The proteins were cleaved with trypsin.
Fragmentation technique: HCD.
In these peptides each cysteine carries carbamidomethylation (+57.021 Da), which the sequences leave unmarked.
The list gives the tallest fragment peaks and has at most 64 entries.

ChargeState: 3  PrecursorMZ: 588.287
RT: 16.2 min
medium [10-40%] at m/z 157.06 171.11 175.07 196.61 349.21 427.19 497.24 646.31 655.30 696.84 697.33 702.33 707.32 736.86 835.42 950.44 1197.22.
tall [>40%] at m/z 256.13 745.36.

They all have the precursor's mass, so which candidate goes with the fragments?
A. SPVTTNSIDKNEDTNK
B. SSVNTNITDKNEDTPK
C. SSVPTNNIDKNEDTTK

Candidate C.

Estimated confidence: 99%
Labelled peaks:
mz,ion
349.21,y_3
707.32,y_6
835.42,y_7
950.44,y_8
646.31,y_11^2
696.84,y_12^2
745.36,y_13^2
497.24,y_13^3
175.07,b_2
736.86,y_13-17^2
157.06,b_2-18
256.13,b_3-18